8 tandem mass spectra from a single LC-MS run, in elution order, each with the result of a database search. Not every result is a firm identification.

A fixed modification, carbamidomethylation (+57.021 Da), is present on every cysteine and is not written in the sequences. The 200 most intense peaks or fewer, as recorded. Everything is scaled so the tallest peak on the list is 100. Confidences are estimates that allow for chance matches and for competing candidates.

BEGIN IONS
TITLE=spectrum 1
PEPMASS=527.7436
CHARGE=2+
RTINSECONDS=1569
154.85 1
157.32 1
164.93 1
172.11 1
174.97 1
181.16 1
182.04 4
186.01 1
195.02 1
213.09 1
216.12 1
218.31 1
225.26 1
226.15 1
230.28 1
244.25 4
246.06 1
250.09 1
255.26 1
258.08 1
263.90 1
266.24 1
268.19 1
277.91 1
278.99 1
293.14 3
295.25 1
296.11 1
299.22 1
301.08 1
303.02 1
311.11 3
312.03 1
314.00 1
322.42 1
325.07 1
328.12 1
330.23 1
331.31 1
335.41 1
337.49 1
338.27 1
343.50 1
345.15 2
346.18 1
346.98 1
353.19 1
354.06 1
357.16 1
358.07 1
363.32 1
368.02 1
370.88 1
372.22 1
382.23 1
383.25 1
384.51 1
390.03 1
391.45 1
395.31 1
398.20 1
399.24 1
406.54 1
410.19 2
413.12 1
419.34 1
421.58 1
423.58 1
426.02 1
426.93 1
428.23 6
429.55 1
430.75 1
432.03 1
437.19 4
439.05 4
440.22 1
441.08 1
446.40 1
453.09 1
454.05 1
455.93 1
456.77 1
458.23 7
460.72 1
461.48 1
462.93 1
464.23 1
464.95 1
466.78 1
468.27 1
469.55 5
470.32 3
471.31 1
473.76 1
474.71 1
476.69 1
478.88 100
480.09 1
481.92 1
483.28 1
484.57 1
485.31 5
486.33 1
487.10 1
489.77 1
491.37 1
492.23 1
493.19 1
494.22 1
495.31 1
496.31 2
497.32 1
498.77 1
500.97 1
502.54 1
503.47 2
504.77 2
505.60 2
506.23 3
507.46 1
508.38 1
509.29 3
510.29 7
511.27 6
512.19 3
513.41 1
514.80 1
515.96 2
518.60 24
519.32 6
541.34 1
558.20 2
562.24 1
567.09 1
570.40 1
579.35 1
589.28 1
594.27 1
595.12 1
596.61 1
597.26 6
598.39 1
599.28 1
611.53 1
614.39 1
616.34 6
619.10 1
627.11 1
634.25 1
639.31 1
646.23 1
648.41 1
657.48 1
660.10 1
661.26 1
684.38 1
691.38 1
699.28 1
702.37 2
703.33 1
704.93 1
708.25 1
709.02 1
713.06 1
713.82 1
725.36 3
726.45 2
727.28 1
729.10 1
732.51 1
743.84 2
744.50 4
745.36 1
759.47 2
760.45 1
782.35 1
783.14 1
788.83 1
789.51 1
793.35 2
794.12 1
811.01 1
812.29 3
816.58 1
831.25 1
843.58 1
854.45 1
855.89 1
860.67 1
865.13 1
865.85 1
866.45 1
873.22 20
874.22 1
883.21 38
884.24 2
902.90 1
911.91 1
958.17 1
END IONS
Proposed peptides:
1. [+43.0058]-KASQASQEY [fairly high, 90%]
Mods: carbamylation on the N-terminus; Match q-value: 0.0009; From protein: Histone H2AX (H2ax, P27661); Protein's organism: Mus musculus
Ions assigned:
y1 182.04
y2-H2O 293.14
y2 311.11
y3 439.05
y3 M+1 440.22
b4 458.23
precursor-H2O++ 518.60
y5 597.26
y5 M+1 598.39
b6 616.34
y6 725.36
b7 744.50
b7 M+1 745.36
y7 812.29
b8 873.22
b8 M+1 874.22
y8 883.21
y8 M+1 884.24

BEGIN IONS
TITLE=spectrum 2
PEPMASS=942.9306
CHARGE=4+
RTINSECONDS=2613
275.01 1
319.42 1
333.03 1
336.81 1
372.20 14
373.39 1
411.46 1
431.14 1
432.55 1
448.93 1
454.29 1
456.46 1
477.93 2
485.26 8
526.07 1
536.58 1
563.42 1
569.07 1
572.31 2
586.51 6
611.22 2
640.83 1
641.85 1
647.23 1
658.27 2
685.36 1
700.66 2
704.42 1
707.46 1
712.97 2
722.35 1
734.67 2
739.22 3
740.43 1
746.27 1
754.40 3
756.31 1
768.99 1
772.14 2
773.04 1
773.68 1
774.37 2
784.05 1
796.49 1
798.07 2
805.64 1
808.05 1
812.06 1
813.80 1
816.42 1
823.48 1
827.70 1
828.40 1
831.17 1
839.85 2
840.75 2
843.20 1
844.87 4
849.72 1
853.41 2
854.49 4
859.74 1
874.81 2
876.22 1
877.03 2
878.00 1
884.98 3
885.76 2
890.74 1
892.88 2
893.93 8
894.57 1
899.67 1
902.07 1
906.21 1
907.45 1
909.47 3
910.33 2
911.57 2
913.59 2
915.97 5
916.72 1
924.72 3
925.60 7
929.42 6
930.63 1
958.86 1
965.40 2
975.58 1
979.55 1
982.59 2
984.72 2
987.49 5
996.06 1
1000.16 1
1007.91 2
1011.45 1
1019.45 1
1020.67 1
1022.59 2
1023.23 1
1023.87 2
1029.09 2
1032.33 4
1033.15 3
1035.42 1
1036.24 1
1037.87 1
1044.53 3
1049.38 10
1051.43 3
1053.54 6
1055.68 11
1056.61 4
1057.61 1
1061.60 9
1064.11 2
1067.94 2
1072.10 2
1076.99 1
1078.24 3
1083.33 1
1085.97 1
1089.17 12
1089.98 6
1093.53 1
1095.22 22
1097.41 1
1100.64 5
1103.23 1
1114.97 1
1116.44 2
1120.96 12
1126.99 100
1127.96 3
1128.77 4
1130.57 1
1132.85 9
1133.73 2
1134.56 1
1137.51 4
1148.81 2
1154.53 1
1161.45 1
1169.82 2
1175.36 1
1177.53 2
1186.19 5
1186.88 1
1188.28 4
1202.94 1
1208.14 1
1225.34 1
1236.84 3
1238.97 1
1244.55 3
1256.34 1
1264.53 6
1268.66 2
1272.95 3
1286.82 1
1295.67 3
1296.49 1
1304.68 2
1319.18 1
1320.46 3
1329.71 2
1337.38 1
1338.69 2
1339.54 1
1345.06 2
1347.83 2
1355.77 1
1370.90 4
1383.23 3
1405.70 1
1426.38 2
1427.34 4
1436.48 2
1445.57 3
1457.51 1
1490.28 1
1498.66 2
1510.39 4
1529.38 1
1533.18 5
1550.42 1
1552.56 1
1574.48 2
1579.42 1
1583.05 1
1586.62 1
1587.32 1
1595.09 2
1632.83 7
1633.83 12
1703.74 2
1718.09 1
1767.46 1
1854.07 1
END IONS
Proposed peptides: no confident match

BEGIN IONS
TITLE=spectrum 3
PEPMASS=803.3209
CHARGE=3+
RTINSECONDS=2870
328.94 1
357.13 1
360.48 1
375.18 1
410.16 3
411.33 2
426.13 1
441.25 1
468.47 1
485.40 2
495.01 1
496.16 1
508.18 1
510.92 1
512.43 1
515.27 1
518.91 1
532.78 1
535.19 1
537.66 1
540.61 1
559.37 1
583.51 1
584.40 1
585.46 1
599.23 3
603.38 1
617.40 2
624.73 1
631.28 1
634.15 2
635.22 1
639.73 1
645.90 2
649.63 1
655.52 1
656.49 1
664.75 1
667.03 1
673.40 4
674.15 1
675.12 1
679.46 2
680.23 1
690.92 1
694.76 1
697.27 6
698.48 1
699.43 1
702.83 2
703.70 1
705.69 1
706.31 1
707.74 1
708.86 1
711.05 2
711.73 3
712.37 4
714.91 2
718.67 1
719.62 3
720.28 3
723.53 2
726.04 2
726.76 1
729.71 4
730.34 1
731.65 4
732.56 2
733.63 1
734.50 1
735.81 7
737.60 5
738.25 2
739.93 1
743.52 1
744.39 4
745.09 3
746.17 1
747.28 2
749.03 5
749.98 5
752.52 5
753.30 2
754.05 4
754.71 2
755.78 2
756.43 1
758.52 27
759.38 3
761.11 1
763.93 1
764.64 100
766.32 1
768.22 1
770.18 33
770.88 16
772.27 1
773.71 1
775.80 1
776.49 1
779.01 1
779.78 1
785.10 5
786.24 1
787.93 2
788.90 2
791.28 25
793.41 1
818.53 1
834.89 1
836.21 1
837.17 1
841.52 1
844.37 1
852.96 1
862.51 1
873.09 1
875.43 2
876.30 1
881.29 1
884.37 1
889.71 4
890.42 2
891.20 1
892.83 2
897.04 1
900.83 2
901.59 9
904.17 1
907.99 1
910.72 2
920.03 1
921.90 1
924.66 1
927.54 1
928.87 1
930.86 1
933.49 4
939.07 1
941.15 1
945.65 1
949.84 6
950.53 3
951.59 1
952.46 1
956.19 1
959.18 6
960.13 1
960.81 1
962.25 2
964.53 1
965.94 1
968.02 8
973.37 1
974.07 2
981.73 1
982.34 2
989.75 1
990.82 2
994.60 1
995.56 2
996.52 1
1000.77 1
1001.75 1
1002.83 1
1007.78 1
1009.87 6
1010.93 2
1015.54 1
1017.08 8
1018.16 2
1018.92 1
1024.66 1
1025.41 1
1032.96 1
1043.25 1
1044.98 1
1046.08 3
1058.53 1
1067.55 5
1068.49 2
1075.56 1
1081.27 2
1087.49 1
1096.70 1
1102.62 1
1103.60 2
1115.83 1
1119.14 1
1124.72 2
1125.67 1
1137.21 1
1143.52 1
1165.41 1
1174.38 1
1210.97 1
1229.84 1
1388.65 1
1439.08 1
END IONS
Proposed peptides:
1. DSATS[+79.9663]SS[+79.9663]DTETTEVHALWGPR selected as M+1 [very low, 35%]
2. DSATS[+79.9663]S[+79.9663]SDTETTEVHALWGPR selected as M+1 [very low, 20%]
3. DSATS[+79.9663]SSDTET[+79.9663]TEVHALWGPR selected as M+1 [very low, 10%]
4. DSATS[+79.9663]SSDT[+79.9663]ETTEVHALWGPR selected as M+1 [very low, 5%]
Same sequence; the site is what is uncertain.
Ions assigned for the first candidate:
y13++ 749.03
y20+++ 764.64
precursor-H3PO4+++ 770.18
y16++ 933.49
y17-H3PO4++ 968.02
y17++ 1017.08
y18++ 1067.55

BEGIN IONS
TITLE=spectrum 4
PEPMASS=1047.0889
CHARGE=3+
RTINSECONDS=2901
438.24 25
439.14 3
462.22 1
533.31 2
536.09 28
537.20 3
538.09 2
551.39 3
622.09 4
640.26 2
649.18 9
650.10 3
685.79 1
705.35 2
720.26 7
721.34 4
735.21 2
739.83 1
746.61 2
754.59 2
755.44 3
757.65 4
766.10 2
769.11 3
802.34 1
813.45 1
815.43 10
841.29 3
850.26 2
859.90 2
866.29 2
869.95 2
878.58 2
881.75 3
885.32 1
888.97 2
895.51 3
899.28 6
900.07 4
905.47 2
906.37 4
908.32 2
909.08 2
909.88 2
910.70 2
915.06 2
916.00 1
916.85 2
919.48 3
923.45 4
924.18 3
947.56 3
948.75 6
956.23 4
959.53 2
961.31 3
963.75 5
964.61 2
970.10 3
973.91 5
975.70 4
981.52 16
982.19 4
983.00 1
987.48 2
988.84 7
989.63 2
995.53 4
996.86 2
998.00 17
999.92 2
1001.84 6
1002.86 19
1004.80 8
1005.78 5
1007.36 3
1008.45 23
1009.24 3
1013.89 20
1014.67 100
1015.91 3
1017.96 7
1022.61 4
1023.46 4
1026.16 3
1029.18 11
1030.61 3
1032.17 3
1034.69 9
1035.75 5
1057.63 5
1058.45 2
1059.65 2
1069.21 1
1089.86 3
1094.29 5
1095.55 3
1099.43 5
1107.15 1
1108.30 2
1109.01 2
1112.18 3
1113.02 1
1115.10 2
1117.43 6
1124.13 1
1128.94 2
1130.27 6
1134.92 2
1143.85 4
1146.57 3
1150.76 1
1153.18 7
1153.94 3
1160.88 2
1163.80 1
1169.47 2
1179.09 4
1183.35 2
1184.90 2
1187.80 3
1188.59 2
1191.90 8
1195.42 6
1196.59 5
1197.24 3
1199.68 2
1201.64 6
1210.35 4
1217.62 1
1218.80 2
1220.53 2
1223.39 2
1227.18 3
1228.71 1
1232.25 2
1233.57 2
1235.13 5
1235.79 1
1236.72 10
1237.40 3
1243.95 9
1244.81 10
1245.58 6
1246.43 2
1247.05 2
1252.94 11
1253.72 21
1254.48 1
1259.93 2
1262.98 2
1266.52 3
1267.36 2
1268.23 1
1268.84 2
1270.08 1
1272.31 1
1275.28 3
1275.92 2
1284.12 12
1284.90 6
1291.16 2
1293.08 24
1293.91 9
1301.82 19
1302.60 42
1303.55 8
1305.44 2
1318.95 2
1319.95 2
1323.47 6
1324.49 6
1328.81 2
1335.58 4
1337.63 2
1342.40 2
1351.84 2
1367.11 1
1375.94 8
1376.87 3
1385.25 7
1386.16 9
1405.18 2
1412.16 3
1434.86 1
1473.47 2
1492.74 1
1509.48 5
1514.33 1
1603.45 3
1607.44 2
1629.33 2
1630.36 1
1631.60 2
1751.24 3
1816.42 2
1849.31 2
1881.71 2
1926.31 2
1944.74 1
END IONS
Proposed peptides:
1. GPCFAS[+79.9663]DTTLHCSDGEGATSTWAIPS[+79.9663]PR selected as M+1 [medium, 65%]
2. GPCFASDT[+79.9663]TLHCSDGEGATSTWAIPS[+79.9663]PR selected as M+1 [very low, 25%]
3. GPCFASDTT[+79.9663]LHCSDGEGATSTWAIPS[+79.9663]PR selected as M+1 [very low, 5%]
Same sequence; the site is what is uncertain.
From protein: Regulator of G-protein signaling 3 (Rgs3, Q9DC04); Protein's organism: Mus musculus
Ions assigned for the first candidate:
y4-H3PO4 438.24
y4 536.09
y4 M+1 537.20
y5 649.18
y5 M+1 650.10
y6 720.26
y6 M+1 721.34
y14++ 755.44
b14++ 815.43
y7 906.37
b18-H3PO4++ 923.45
b19-H3PO4++ 973.91
y18++ 1004.80
y8 1007.36
y9 1094.29
b10 1130.27
b11-H3PO4 1169.47
y10 1195.42
b23-H2O++ 1236.72
b24-H3PO4++ 1252.94
y11 1266.52
b24-H2O++ 1293.08
b24++ or b25-H3PO4++ 1301.82
y12 1323.47
y12 M+1 1324.49
b26-H3PO4++ 1385.25
y14 1509.48
b14 1629.33
b14 M+1 1630.36

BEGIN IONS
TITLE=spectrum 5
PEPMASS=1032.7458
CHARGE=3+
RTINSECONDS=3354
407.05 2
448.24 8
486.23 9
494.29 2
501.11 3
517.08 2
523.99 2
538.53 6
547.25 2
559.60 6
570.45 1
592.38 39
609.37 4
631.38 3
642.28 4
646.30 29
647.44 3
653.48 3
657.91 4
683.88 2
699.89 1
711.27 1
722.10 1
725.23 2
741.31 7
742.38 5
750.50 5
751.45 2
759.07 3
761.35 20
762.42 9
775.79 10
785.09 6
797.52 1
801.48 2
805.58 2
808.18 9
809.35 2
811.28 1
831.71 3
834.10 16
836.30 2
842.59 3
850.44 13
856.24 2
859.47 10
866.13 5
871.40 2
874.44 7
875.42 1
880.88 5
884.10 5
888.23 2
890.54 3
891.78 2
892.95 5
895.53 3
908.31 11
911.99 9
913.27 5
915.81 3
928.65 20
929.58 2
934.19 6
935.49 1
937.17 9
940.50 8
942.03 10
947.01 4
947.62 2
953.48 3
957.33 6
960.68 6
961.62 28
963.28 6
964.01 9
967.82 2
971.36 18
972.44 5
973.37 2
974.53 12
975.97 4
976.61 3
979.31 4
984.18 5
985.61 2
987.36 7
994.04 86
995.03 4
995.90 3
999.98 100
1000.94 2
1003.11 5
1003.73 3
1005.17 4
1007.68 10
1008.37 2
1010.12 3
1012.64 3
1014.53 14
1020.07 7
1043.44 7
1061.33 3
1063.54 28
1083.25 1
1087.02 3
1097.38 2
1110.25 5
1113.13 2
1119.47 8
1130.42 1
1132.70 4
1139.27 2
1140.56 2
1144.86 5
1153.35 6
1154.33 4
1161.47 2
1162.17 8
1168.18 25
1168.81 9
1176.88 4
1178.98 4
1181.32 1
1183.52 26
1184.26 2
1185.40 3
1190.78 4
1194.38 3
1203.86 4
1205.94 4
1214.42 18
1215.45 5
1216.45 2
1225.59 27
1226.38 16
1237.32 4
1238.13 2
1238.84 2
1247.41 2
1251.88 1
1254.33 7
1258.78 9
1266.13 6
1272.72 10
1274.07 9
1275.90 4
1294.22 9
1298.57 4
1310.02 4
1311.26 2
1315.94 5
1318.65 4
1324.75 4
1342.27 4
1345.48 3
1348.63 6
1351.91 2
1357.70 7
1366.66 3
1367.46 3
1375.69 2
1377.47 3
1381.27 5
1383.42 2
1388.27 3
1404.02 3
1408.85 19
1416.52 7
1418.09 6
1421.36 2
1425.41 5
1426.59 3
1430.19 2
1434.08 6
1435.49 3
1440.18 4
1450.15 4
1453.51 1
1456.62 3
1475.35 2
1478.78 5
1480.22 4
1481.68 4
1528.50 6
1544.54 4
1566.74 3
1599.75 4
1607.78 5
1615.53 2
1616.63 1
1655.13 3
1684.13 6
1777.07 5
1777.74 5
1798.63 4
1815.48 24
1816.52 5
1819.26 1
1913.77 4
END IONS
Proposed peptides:
1. RQFDEES[+79.9663]LES[+79.9663]FSS[+79.9663]MPDPIDPTTVTK [low, 50%]
2. RQFDEES[+79.9663]LESFS[+79.9663]S[+79.9663]MPDPIDPTTVTK [very low, 25%]
3. RQFDEES[+79.9663]LES[+79.9663]FS[+79.9663]SMPDPIDPTTVTK [very low, 20%]
Same sequence; the site is what is uncertain.
From protein: Pericentriolar material 1 protein (Pcm1, Q9R0L6); Protein's organism: Mus musculus
Ions assigned for the first candidate:
y4 448.24
y9++ 486.23
b8-H3PO4++ 494.29
y11++ 592.38
b10-H3PO4++ 642.28
y6 646.30
y6 M+1 647.44
y13++ 741.31
y7 761.35
y7 M+1 762.42
y14-H2O++ 775.79
b12++ 808.18
y8 874.44
y8 M+1 875.42
b14-H3PO4++ 908.31
y16++ 942.03
y9-H2O 953.48
y9 971.36
y9 M+1 972.44
b8-H3PO4 987.36
precursor-H3PO4+++ 999.98
b16-H3PO4++ 1014.53
b18-H3PO4++ 1119.47
y20-H3PO4++ 1162.17
b18++ 1168.18
b19-H3PO4++ 1176.88
y11 1183.52
b9 1214.42
b9 M+1 1215.45
b20-H3PO4++ 1225.59
y13 1481.68
b11 1528.50
b12 1615.53
b12 M+1 1616.63
b14-H3PO4 1815.48
b14-H3PO4 M+1 1816.52
y17-H3PO4 1913.77

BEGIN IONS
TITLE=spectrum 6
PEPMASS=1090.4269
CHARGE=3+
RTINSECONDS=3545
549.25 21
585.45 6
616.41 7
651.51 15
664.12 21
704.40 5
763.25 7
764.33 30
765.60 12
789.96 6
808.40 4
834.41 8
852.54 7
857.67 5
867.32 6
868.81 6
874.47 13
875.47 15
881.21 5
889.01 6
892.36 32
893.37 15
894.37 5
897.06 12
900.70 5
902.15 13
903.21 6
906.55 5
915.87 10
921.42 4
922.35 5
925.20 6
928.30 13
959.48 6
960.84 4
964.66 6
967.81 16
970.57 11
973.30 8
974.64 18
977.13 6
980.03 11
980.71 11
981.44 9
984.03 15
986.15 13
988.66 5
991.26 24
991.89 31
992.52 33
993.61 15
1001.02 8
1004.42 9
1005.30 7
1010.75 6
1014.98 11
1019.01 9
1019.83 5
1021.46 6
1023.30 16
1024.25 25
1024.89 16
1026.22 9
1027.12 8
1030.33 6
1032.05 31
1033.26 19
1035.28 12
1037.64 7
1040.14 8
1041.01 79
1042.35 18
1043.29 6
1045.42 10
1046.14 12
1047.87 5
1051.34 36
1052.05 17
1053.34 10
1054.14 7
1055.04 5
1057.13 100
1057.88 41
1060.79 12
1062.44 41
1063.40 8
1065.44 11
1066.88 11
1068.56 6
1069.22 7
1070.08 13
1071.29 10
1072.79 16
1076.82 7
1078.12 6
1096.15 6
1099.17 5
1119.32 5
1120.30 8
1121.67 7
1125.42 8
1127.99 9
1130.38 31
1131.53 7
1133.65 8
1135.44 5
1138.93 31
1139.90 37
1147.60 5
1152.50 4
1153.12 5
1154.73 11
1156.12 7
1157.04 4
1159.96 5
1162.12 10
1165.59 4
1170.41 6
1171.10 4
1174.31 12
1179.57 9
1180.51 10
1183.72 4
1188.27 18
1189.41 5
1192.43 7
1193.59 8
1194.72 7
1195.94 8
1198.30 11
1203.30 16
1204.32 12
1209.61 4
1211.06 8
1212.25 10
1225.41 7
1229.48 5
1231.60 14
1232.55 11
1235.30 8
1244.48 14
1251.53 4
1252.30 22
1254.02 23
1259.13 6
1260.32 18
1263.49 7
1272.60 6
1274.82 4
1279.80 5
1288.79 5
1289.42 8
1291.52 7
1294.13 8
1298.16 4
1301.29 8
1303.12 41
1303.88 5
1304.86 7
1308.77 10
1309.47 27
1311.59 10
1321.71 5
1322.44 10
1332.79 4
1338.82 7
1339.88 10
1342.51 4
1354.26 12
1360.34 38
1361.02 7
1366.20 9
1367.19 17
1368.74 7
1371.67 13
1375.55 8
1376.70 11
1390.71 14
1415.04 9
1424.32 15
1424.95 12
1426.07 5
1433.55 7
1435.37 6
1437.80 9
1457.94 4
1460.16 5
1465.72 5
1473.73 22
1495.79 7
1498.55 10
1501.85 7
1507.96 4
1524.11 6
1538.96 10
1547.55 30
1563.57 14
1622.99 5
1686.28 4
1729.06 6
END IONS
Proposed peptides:
1. SECSQASCT[+79.9663]ESKS[+79.9663]EVDEMAVQLDDVFR selected as M+2 [very low, 35%]
2. SECSQASCTES[+79.9663]KS[+79.9663]EVDEMAVQLDDVFR selected as M+2 [very low, 20%]
3. SECSQASCT[+79.9663]ES[+79.9663]KSEVDEMAVQLDDVFR selected as M+2 [very low, 20%]
4. SECSQAS[+79.9663]CTESKS[+79.9663]EVDEMAVQLDDVFR selected as M+2 [very low, 5%]
Same sequence; the site is what is uncertain.
Ions assigned for the first candidate:
y6 764.33
y7 892.36
y7 M+1 893.37
b15++ 915.87
b16++ 973.30
y17++ 1024.89
y9-NH3 1045.42
precursor-H3PO4+++ 1057.13
y9 1062.44
y9 M+1 1063.40
b19++ 1138.93
b20-H3PO4++ 1139.90
y19++ or b20-H2O++ 1179.57
b20++ 1188.27
y10 1193.59
y10 M+1 1194.72
b10-NH3 or b21-H3PO4++ 1203.30
b21++ 1252.30
y21++ 1303.12
y11 1322.44
b24-H2O++ 1415.04
b12 1435.37
b25++ 1473.73
b26++ 1547.55

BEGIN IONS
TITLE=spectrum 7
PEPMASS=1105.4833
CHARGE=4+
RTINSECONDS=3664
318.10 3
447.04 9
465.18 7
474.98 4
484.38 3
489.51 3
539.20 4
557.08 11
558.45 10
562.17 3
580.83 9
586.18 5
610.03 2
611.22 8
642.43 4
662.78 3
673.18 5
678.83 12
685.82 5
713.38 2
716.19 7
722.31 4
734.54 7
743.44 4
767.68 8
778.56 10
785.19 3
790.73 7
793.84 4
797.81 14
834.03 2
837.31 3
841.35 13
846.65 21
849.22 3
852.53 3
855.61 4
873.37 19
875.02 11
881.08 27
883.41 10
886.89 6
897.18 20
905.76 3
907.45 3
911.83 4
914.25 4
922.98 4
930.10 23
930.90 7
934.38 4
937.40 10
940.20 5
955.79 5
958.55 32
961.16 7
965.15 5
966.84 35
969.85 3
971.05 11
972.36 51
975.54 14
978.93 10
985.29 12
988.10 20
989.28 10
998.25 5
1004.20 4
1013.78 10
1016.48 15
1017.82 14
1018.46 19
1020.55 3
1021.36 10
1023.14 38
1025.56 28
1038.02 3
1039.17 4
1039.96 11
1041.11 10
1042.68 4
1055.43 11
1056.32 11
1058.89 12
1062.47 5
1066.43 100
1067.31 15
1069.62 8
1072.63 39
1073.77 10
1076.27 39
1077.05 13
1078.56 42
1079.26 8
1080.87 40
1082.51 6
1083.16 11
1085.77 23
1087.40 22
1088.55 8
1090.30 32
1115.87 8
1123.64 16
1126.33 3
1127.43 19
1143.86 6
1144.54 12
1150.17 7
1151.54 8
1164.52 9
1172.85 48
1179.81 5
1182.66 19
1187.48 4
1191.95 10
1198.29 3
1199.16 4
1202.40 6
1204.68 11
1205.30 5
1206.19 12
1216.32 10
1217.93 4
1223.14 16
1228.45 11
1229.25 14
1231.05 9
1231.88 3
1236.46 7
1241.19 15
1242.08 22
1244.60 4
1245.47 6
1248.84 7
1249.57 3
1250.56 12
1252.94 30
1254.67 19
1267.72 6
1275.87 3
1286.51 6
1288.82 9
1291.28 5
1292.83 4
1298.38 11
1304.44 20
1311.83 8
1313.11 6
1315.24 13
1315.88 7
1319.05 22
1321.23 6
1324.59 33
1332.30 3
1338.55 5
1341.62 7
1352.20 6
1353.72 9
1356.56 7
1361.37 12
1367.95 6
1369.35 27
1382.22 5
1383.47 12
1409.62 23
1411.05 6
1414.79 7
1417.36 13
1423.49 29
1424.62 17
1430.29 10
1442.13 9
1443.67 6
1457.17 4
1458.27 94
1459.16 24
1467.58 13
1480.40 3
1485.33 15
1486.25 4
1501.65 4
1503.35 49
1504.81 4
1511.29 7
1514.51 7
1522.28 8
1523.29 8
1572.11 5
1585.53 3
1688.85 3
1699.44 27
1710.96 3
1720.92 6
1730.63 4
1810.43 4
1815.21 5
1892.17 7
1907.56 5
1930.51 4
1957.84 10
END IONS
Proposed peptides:
1. TSEFPTPLFSGPLEPVACGSVISEGS[+79.9663]PLTEQEESS[+79.9663]PSHDR selected as M+1 [medium, 65%]
2. TSEFPTPLFSGPLEPVACGSVISEGS[+79.9663]PLT[+79.9663]EQEESSPSHDR selected as M+1 [very low, 10%]
3. TSEFPTPLFSGPLEPVACGSVISEGS[+79.9663]PLTEQEES[+79.9663]SPSHDR selected as M+1 [very low, 10%]
Same sequence; the site is what is uncertain.
From protein: SRSF protein kinase 2 (Srpk2, O54781); Protein's organism: Mus musculus
Ions assigned for the first candidate:
b3 318.10
b4 465.18
y5 611.22
y14++ 846.65
b8 873.37
y15-H3PO4++ 881.08
y15++ 930.10
y16++ 958.55
y26+++ 972.36
b9 1020.55
y17++ 1023.14
y9-H3PO4 1025.56
y18++ 1066.43
b21-H2O++ 1078.56
precursor-H3PO4++++ 1080.87
y29+++ 1085.77
b21++ 1087.40
y20-H3PO4++ or y9 1123.64
b22++ 1144.54
b11 1164.52
y20++ 1172.85
y32+++ 1182.66
y21++ 1216.32
b26-H3PO4++ 1315.24
y23++ 1324.59
y12-H3PO4 1383.47
y25++ 1409.62
y26++ 1458.27

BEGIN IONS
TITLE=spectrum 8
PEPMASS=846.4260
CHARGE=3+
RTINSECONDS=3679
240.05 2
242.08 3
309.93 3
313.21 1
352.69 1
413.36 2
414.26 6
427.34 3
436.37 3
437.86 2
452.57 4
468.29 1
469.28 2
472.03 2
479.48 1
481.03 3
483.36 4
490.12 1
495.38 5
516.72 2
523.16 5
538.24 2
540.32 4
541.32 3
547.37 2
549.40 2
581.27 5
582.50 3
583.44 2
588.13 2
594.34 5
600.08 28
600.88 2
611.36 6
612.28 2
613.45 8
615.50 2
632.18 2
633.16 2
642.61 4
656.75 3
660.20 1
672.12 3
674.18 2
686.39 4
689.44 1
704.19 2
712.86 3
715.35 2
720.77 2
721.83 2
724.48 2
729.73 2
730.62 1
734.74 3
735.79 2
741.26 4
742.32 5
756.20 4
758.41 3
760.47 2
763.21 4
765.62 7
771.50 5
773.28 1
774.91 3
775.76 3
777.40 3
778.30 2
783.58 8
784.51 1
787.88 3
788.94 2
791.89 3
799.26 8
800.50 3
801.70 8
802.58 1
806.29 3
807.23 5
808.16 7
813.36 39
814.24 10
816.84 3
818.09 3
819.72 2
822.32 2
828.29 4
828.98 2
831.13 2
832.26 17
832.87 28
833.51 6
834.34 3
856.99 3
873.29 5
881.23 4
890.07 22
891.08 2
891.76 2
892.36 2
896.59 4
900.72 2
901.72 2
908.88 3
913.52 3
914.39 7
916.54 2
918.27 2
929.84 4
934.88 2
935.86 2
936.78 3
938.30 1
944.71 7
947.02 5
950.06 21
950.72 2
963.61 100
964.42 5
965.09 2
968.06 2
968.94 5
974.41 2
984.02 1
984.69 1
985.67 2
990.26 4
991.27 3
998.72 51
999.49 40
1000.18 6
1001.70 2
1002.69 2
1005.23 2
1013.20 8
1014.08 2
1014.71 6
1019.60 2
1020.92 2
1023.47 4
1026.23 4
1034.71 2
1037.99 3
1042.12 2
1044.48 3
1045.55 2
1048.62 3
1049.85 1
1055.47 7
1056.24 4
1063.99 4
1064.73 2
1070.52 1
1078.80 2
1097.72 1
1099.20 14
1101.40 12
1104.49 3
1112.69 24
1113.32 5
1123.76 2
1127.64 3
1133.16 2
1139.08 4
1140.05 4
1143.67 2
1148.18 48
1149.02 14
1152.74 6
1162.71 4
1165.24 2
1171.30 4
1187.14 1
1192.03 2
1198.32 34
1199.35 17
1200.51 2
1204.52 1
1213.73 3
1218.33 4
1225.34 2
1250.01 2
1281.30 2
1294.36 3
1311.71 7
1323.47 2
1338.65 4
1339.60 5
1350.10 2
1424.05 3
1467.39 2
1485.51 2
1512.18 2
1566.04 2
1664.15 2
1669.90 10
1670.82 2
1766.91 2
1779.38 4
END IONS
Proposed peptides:
1. LQANLAFDPAALLPGAS[+79.9663]PKS[+79.9663]PGLK selected as M+1 [high, 99%]
Mods: phosphorylation on S17 and phosphorylation on S20; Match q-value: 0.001; From protein: CapZ-interacting protein (Rcsd1, Q3UZA1); Protein's organism: Mus musculus
Ions assigned:
y4 414.26
y5-H3PO4 483.36
b5 540.32
y5 581.27
y11++ 600.08
b12++ 613.45
y13++ 712.86
b7 758.41
y16-H3PO4++ or y15++ 783.58
y7 806.29
precursor-H3PO4+++ 813.36
y16++ 832.87
b8 873.29
y17++ 890.07
y19-H3PO4++ 950.06
y18++ 963.61
y19++ 998.72
b20-H3PO4++ 1013.20
b10-H2O 1023.47
y9 1044.48
y9 M+1 1045.55
y22-H3PO4++ 1099.20
y10 1101.40
y21++ or b11 1112.69
y22++ 1148.18
y11 1198.32
y11 M+1 1199.35
b13 1338.65
b13 M+1 1339.60

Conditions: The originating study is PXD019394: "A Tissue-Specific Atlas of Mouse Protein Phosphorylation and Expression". This sample is of Mus musculus origin. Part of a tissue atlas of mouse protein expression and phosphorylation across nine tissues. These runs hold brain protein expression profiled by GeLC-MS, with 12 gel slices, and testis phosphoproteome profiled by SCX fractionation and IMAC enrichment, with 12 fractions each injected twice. Sample details: run type: fraction series; material: testis; extract: phosphopeptides, SCX-IMAC enrichment; fraction: 4. Protease used: trypsin. Mass spectrometer LTQ Orbitrap, fragmentation CID. Fragments were measured at unit resolution, so match them within 0.5 m/z.